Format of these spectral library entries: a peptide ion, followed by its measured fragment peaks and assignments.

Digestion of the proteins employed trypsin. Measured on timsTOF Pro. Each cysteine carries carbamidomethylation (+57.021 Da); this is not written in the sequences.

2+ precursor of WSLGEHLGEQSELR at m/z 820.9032
mz[1640.80] = 100 [precursor]
mz[1622.77] = 8
mz[818.40] = 7 [y7]
mz[1079.54] = 6
mz[1367.68] = 5 [y12]
mz[1068.54] = 4 [y9]
mz[1454.72] = 3 [y13]
mz[931.48] = 3 [y8]
mz[1604.78] = 3
mz[1253.60] = 2
mz[710.32] = 2 [b6]
mz[2462.31] = 2
mz[822.86] = 2
mz[690.38] = 2
mz[1639.62] = 2
mz[628.31] = 2 [y11++ isotope]
mz[561.25] = 1
mz[2460.44] = 1
mz[274.10] = 1
mz[742.35] = 1
mz[836.38] = 1
mz[1197.59] = 1 [y10]
mz[827.43] = 1
mz[705.33] = 1
mz[627.80] = 1 [y11++]
mz[430.16] = 1
Confidence: firm, 99%

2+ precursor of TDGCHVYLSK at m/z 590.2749
mz[571.20] = 100 [b5]
mz[642.27] = 95 [a6]
mz[670.26] = 93 [b6]
mz[984.59] = 91
mz[833.32] = 83 [b7]
mz[759.36] = 82
mz[963.46] = 78 [y8]
mz[815.31] = 52 [b7-H2O]
mz[510.29] = 51 [y4]
mz[543.21] = 50
mz[746.42] = 49 [y6]
mz[454.18] = 42 [int GCHV]
mz[732.27] = 42
mz[397.17] = 41 [int CHV]
mz[539.75] = 39 [y9++]
mz[609.36] = 34 [y5]
mz[617.25] = 33
mz[805.33] = 30 [a7]
mz[946.39] = 30 [b8]
mz[513.28] = 29 [int HVYL]
mz[273.12] = 28
mz[610.37] = 26
mz[474.24] = 25
mz[298.09] = 24 [int CH]
mz[482.24] = 24 [y8++]
mz[497.31] = 24
mz[569.21] = 23
mz[525.19] = 23
mz[234.14] = 22 [y2]
mz[510.21] = 22
mz[818.36] = 21
mz[622.31] = 21
mz[581.27] = 20 [precursor-H2O++]
mz[355.12] = 19 [int GCH]
mz[553.19] = 19 [b5-H2O]
mz[347.23] = 19 [y3]
mz[470.14] = 19 [int DGCH]
mz[455.69] = 18
mz[716.24] = 18
mz[400.21] = 18
mz[799.35] = 18
mz[845.36] = 18
mz[530.74] = 18 [y9-H2O++]
mz[426.19] = 17
mz[501.27] = 17
mz[513.30] = 17
mz[950.51] = 17
mz[434.13] = 16 [b4]
mz[730.33] = 16
mz[321.65] = 16
mz[373.71] = 16 [y6++]
mz[461.19] = 16
mz[985.62] = 16
mz[418.70] = 16
mz[442.14] = 16
mz[545.24] = 15
mz[755.43] = 15
mz[467.72] = 15
mz[630.32] = 15
mz[652.25] = 15 [b6-H2O]
mz[217.08] = 15 [b2]
mz[372.58] = 15
mz[572.76] = 15
mz[488.29] = 15
Confidence: firm, 99%

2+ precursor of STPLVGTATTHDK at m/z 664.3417
mz[830.40] = 100 [y8]
mz[929.46] = 75 [y9]
mz[1083.55] = 66
mz[570.30] = 38 [y11++]
mz[1139.61] = 29 [y11]
mz[773.38] = 27 [y7]
mz[812.39] = 22 [y8-H2O]
mz[672.33] = 19 [y6]
mz[268.13] = 13 [b3-H2O]
mz[500.24] = 12 [y4]
mz[646.33] = 11
mz[1309.67] = 10
mz[399.20] = 10 [y3]
mz[1042.56] = 9 [y10]
mz[371.22] = 9 [int LVGT]
mz[987.50] = 7
mz[601.29] = 7 [y5]
mz[445.23] = 7
mz[620.83] = 6 [y12++]
mz[310.21] = 5 [int PLV]
mz[526.22] = 5
mz[591.30] = 5 [b12++]
mz[498.29] = 4 [b5]
mz[451.22] = 4
mz[543.30] = 4
mz[611.82] = 4 [y12-H2O++]
mz[450.25] = 4
mz[465.24] = 4 [y9++]
mz[539.29] = 4
mz[831.43] = 4
mz[400.24] = 4
mz[494.26] = 4
mz[578.28] = 4
mz[421.18] = 4
mz[802.45] = 4
mz[400.23] = 4
mz[468.28] = 3
mz[1011.51] = 3
mz[564.27] = 3
mz[637.82] = 3
mz[557.28] = 3
mz[436.24] = 3
mz[569.26] = 3
mz[630.32] = 3
mz[802.36] = 3
mz[612.37] = 3
mz[1006.53] = 3
mz[521.31] = 3
mz[542.26] = 3
mz[971.38] = 3
mz[802.42] = 3
mz[783.35] = 3
mz[354.14] = 3 [int THD]
mz[510.30] = 3
mz[764.40] = 3
mz[847.44] = 3
mz[1170.62] = 3
mz[1266.63] = 3
mz[382.19] = 3
mz[455.19] = 3 [int TTHD]
mz[507.74] = 3
mz[584.30] = 3
mz[684.36] = 3
mz[723.41] = 3
Confidence: firm, 99%

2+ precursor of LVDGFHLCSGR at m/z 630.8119
mz[729.34] = 100 [y6]
mz[592.29] = 74 [y5]
mz[1048.46] = 71 [y9]
mz[933.44] = 70 [y8]
mz[1260.61] = 69 [precursor]
mz[479.20] = 53 [y4]
mz[1147.53] = 33 [y10]
mz[876.41] = 33 [y7]
mz[525.24] = 28
mz[729.34] = 23
mz[1157.51] = 20
mz[524.73] = 15 [y9++]
mz[570.26] = 13
mz[556.25] = 13
mz[1030.44] = 12 [y9-H2O]
mz[621.80] = 12 [precursor-H2O++]
mz[579.26] = 11
mz[641.34] = 11 [a6]
mz[319.17] = 8 [y3]
mz[342.15] = 8 [int GFH]
mz[575.26] = 8 [y5-NH3]
mz[669.33] = 7 [b6]
mz[621.34] = 7
mz[754.43] = 6
mz[504.28] = 6
mz[386.21] = 5
mz[457.19] = 5
mz[1048.50] = 5
mz[515.26] = 5
mz[401.18] = 5
mz[615.27] = 4
mz[279.12] = 4
mz[613.29] = 4
mz[244.16] = 4
mz[1049.42] = 4
mz[565.76] = 4 [y10-NH3++]
mz[599.82] = 4
mz[1103.53] = 4
mz[416.12] = 4
mz[404.69] = 4
mz[501.73] = 4
mz[445.21] = 4
mz[530.23] = 4
mz[702.32] = 3
mz[541.33] = 3
mz[667.18] = 3
mz[382.14] = 3
mz[458.22] = 3 [y8-H2O++]
mz[712.32] = 3 [y6-NH3]
mz[523.77] = 3
mz[536.20] = 3
mz[676.30] = 3
mz[729.82] = 3
mz[592.78] = 3
mz[393.17] = 3
mz[493.22] = 3
mz[507.71] = 3
mz[555.26] = 3
mz[419.17] = 3
mz[419.19] = 3 [int VDGF]
mz[421.69] = 3
mz[456.23] = 3
mz[542.27] = 3
mz[730.29] = 3
Confidence: firm, 99%

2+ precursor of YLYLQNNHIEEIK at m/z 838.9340
mz[1676.86] = 100 [precursor]
mz[1400.71] = 55 [y11]
mz[1237.65] = 29 [y10]
mz[1124.57] = 18 [y9]
mz[440.22] = 16 [b3]
mz[1659.84] = 16
mz[1106.54] = 15
mz[1417.67] = 13 [b11]
mz[996.51] = 11 [y8]
mz[1383.69] = 10 [y11-NH3]
mz[1513.80] = 7 [y12]
mz[249.16] = 7 [a2]
mz[768.42] = 7 [y6]
mz[631.36] = 7 [y5]
mz[978.46] = 7
mz[277.15] = 6 [b2]
mz[882.47] = 6 [y7]
mz[518.28] = 6 [y4]
mz[998.51] = 4
mz[553.30] = 4 [b4]
mz[883.44] = 4
mz[1288.62] = 4 [b10]
mz[1046.50] = 3 [b8]
mz[770.36] = 3
mz[1220.63] = 3 [y10-NH3]
mz[765.88] = 3 [b12++]
mz[260.20] = 3 [y2]
mz[395.19] = 2
mz[737.32] = 2
mz[405.21] = 2 [int YLQ]
mz[525.31] = 2 [a4]
mz[390.24] = 2 [int LYL]
mz[1524.77] = 2
mz[850.40] = 2
mz[1141.53] = 2
mz[682.35] = 2
mz[563.28] = 2
mz[1012.49] = 2
mz[749.38] = 2
mz[865.37] = 2
mz[562.79] = 2 [y9++]
mz[736.36] = 2
mz[683.84] = 2
mz[1496.77] = 2 [y12-NH3]
mz[607.29] = 2
mz[736.34] = 2
mz[622.31] = 2
mz[692.38] = 1
mz[372.17] = 1 [int IEE]
mz[1091.53] = 1
mz[568.27] = 1
mz[1159.58] = 1 [b9]
mz[590.27] = 1
mz[602.31] = 1
mz[720.37] = 1
mz[681.36] = 1 [b5]
mz[795.41] = 1 [b6]
mz[571.76] = 1
mz[962.45] = 1
mz[623.28] = 1
mz[653.36] = 1
mz[366.16] = 1
mz[389.24] = 1 [y3]
mz[961.42] = 1
Confidence: firm, 99%